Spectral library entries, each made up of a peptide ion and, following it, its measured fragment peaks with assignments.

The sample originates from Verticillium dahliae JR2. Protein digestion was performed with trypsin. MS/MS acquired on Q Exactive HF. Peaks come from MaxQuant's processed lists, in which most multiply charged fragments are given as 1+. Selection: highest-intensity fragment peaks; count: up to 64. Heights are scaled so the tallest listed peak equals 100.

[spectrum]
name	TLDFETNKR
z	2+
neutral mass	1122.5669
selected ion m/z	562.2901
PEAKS
84.082/6 "immonium K-NH3"
86.097/6 "immonium L/I"
101.072/4
120.081/4 "immonium F"
129.102/4
142.123/1
143.118/1
157.097/1
158.964/1
169.133/1
173.128/1
175.120/13 "y1"
187.144/100 "a2"
199.107/1
215.139/19 "b2"
222.842/3
229.120/2 "internal LD"
235.108/6 "internal DF-CO"
249.124/1
263.102/1 "internal DF"
303.214/1 "y2"
330.166/12 "b3"
397.713/5 "y6^2"
417.256/3 "y3"
518.305/12 "y4"
630.322/1 "y5-NH3"
647.349/12 "y5"
794.415/21 "y6"
892.410/3 "y7-NH3"
909.443/64 "y7"
994.516/2
1022.526/3 "y8"
Conf.: 0.99